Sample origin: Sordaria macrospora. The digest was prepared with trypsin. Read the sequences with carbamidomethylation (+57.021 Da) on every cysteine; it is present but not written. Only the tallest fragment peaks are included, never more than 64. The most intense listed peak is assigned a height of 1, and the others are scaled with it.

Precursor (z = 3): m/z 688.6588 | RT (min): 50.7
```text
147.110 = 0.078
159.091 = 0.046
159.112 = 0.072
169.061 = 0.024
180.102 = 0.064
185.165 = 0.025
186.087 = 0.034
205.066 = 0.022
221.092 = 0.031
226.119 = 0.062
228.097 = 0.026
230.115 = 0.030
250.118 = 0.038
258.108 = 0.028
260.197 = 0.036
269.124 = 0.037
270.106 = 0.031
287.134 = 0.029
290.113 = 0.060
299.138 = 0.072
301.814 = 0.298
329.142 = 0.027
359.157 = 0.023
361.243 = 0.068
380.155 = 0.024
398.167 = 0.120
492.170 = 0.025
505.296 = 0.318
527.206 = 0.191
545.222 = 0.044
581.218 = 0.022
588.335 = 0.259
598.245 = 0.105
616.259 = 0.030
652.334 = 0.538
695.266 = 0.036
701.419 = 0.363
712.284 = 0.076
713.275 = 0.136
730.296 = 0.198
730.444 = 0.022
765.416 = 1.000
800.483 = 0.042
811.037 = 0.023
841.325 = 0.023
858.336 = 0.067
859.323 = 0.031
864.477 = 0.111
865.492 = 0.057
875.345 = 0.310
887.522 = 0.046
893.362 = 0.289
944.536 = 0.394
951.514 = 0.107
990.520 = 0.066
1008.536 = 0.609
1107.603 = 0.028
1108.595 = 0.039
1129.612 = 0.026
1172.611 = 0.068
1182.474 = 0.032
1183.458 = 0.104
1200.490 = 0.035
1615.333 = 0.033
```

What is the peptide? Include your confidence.
EGTQEANYYGSVIM(+15.99)GSTIK (99%)

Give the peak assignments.
y1 (147.110), b2-H2O (169.061), int(AN) (186.087), int(M(+15.99)G) (205.066), int(YG) (221.092), int(TQ) (230.115), int(QE) (258.108), y2 (260.197), int(GTQ-H2O) (269.124), b3-H2O (270.106), int(GTQ) (287.134), int(QEA) (329.142), int(TQE) (359.157), y3 (361.243), b4-H2O (398.167), y5 (505.296), b5-H2O (527.206), b5 (545.222), y6-CH4SO (588.335), b6-H2O (598.245), b6 (616.259), y6 (652.334), y7-CH4SO (701.419), b7-H2O (712.284), b7-NH3 (713.275), b7 (730.296), y7 (765.416), y8-CH4SO (800.483), y8 (864.477), b8-H2O (875.345), y9-CH4SO (887.522), b8 (893.362), y10-CH4SO (944.536), y9 (951.514), y10-H2O (990.520), y10 (1008.536), y11-CH4SO (1107.603), b11-H2O (1182.474), b11-NH3 (1183.458), b11 (1200.490)

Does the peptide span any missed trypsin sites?
No.

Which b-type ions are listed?
b5, b6, b7, b8 and b11.

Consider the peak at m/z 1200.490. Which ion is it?
m/z 1200.490, ion b11, the first 11 residues (EGTQEANYYGS), charge 1+.